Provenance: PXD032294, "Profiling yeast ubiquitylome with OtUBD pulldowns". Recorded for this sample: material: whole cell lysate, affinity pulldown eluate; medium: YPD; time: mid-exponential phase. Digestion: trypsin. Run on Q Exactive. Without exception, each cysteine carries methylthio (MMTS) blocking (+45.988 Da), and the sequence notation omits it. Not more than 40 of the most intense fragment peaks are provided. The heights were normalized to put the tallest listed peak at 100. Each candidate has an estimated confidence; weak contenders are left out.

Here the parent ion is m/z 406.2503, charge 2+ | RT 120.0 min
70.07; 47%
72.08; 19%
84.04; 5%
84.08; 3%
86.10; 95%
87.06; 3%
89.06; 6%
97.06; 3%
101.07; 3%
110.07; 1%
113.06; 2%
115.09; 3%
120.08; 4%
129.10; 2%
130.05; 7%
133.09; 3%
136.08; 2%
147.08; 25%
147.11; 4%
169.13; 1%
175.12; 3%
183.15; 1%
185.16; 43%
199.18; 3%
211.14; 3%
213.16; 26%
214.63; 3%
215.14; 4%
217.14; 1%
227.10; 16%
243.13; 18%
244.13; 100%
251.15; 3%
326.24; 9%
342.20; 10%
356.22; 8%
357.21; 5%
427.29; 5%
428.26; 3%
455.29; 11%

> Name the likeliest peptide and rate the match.
LVLEIPQ, probability 98%

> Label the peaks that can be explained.
147.08 y1; 244.13 y2; 357.21 y3; 213.16 b2; 326.24 b3; 455.29 b4; 130.05 y1-NH3; 227.10 y2-NH3; 185.16 a2; 427.29 a4; 183.15 internal-IP-CO; 211.14 internal-IP; 215.14 internal-LE-CO; 243.13 internal-LE; 342.20 internal-VLE; 356.22 internal-LEI; 70.07 Imm-P; 72.08 Imm-V; 84.04 Imm-E-H2O; 86.10 Imm-L/I; 101.07 Imm-Q

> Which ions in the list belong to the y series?
y1, y2 and y3.

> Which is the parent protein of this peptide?
Probable quinone oxidoreductase (ZTA1, P38230), residues 328 to 334.

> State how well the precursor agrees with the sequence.
The calculated m/z comes out at 406.2498, for an error of +1.2 ppm.